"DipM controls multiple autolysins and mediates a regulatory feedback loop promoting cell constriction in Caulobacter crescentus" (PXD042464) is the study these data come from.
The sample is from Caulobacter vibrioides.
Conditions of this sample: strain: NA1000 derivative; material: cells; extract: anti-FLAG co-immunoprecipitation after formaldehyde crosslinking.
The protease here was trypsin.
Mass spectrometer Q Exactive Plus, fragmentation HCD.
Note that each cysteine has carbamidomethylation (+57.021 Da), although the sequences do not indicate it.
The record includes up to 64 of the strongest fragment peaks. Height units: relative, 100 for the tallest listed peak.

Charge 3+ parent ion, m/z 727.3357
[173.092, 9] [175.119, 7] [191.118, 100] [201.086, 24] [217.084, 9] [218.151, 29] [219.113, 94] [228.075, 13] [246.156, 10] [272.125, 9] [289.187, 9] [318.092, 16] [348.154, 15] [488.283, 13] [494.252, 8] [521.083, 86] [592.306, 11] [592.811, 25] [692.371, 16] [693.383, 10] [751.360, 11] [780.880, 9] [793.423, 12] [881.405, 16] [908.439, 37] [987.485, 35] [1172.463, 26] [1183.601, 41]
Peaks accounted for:
218.151	y2+
289.187	y3+
751.360	y7+
987.485	y9+
494.252	y9++
1183.601	y11+
592.306	y11++
881.405	y16++
219.113	b2+
348.154	b3+
191.118	a2+
173.092	int. AE-CO
201.086	int. AE
272.125	int. AEA
318.092	int. SDD
Putative IDs:
- FAEASDDFNPVHVDEAFAAK	0.90
PTMs: none
Chemical formula: C98H138N24O33
Calculated monoisotopic mass: 2178.9858 Da
Precursor mass error: -0.2 ppm
Share of listed intensity explained: 61%
Bonds covered: 8 of 19
Protein match: 3-hydroxybutyryl-CoA dehydratase (CCNA_03613, A0A0H3CC15)
Location: 35-54
Residues the ladder does not order: F1-A2, S5-N9, P10-V11, H12-V13, D14-F17, A19-K20